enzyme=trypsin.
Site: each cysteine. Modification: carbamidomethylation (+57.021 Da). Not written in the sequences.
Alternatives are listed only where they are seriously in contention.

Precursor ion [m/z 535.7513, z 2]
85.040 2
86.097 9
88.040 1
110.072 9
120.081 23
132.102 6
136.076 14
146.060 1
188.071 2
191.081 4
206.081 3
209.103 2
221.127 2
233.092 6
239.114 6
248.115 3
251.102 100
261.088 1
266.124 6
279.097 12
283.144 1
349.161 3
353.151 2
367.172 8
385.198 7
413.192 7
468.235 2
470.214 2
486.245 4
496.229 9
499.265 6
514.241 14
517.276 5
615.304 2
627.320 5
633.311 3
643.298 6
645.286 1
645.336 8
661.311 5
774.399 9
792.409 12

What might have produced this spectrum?
DYFGAHTFL, 98%

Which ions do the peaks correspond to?
a2 at 251.10, immonium F at 120.08, immonium Y at 136.08, b2 at 279.10, y7 at 792.41, immonium H at 110.07, immonium L/I at 86.10, y7-H2O at 774.40, int. GAHT at 367.17, y6 at 645.34, int. FGAH at 413.19, int. HT at 239.11, y1 at 132.10, y4-H2O at 499.27, int. GAH at 266.12, y6-H2O at 627.32, y4 at 517.28, int. AH at 209.10, a1 at 88.04, b2-H2O at 261.09

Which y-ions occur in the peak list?
y1, y4, y6 and y7.

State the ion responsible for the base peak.
The signal at m/z 251.102 is annotated a2: the first 2 residues (DY), charge 1+, minus CO.

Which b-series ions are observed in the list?
b2.